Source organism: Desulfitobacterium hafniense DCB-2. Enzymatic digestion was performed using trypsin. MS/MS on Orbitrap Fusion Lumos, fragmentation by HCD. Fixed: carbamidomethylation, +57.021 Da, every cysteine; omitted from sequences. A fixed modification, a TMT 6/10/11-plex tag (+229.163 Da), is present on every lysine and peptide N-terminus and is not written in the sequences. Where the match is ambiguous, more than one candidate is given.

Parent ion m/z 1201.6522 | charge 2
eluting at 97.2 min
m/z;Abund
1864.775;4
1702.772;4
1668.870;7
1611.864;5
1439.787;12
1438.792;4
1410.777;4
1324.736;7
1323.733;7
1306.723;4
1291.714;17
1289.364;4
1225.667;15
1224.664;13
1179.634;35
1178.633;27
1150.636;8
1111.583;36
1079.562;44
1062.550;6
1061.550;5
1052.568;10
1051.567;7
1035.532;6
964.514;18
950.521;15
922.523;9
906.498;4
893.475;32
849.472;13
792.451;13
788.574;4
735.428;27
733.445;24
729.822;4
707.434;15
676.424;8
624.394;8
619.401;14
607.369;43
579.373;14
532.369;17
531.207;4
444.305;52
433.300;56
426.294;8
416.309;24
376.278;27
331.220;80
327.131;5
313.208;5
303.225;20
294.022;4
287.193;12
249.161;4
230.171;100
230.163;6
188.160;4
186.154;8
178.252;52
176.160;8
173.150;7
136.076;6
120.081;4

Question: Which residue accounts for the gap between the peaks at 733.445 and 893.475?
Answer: That is a gap of 160.030, so it matches cysteine (C) with carbamidomethylation (residue mass 160.031).

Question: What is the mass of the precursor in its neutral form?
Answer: With 1.00728 as the proton mass, (m/z − 1.00728) × 2 = 2401.290 Da.

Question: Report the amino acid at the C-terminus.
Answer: Residue: lysine (K).

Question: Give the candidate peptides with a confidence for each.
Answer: TIYQGGTEVIFACGGSVGK
Certainty: 99%

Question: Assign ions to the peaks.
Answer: 120.08 is immonium F, 136.08 is immonium Y, 230.17 is tag ion, 303.23 is a1, 331.22 is b1, 376.28 is y1, 416.31 is a2, 426.29 is b2-18, 433.30 is y2, 444.31 is b2, 532.37 is y3, 579.37 is a3, 607.37 is b3, 619.40 is y4, 676.42 is y5, 707.43 is a4, 733.45 is y6, 735.43 is b4, 792.45 is b5, 849.47 is b6, 893.48 is y7, 922.52 is a7, 950.52 is b7, 964.51 is y8, 1051.57 is a8, 1061.55 is b8-18, 1062.55 is b8-18 isotope, 1079.56 is b8, 1111.58 is y9, 1150.64 is a9, 1178.63 is b9, 1179.63 is b9 isotope, 1224.66 is y10, 1225.67 is y10 isotope, 1291.71 is b10, 1323.73 is y11, 1324.74 is y11 isotope, 1438.79 is b11

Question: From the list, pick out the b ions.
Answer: b1, b2, b3, b4, b5, b6, b7, b8, b9, b10 and b11.

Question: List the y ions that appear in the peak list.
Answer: y1, y2, y3, y4, y5, y6, y7, y8, y9, y10 and y11.

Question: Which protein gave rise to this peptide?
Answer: Basic membrane lipoprotein (Dhaf_2259, B8FSS9), residues 235 to 253.